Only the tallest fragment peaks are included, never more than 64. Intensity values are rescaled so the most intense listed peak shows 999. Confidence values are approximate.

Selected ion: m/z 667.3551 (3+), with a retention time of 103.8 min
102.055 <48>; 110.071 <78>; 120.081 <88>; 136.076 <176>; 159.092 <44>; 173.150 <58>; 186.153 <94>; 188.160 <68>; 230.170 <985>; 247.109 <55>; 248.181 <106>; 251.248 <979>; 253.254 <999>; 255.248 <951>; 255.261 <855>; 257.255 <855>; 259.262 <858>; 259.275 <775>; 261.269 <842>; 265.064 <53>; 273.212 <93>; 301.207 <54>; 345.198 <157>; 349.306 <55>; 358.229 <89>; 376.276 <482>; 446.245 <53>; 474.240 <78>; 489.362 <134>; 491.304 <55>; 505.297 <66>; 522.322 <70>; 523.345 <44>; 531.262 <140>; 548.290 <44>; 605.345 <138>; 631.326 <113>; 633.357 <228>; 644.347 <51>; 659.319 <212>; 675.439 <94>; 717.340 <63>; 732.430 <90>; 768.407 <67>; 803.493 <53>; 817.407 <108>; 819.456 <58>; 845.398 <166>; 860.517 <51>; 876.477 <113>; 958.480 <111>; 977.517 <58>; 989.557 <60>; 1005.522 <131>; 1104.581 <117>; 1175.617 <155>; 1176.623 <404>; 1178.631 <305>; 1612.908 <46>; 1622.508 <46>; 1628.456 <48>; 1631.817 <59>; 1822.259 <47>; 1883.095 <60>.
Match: [TMT6plex]-QFQVSGEVQYNDK[TMT6plex], probability 90%
Modified residues: a TMT 6/10/11-plex tag on the N-terminus and a TMT 6/10/11-plex tag on K13; Chemical formula: C83[13C]8H140N20[15N]2O28; Theoretical neutral mass: 1999.0417 Da; Mass error: +0.9 ppm; Explained intensity: 21%; Backbone bonds with an ion: 12 of 12; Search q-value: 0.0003; Source protein: VWFD domain-containing protein (MGAL_10B092382A, A0A8B6HNF8); Location: 1221-1233; Protein's organism: Mytilus galloprovincialis; Observed mass: 1999.043 Da
Interpreted peaks:
  230.170 tag ion
  376.276 y1
  633.357 b3
  136.076 Y immonium
  605.345 y3
  1005.522 b7
  1104.581 b8
  876.477 b6
  732.430 b4
  358.229 b1
  120.081 F immonium
  768.407 y4
  505.297 b2
  819.456 b5
  491.304 y2
  102.055 E immonium
Another precursor seems to contribute: [TMT6plex]-DEGQWLK[TMT6plex] (2+), giving b2 474.240, y2 489.362, b3 531.262, b4 659.319, y3 675.439, y4 803.493, b5 845.398, y5 860.517, b6 958.480, y6 989.557

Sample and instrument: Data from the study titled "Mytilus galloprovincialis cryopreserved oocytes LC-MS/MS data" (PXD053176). Sampled organism(s): Mytilus galloprovincialis. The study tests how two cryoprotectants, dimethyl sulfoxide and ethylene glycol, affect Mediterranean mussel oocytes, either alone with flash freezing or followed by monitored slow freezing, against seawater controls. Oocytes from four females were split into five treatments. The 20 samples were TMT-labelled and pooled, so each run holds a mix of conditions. Sample details: material: oocytes; multiplexed conditions: seawater control, DMSO 1.5 M, ethylene glycol 1.5 M, each cryoprotectant with flash freezing or monitored slow freezing; fraction: 4. The proteins were cleaved with trypsin. Measured on LTQ Orbitrap Elite.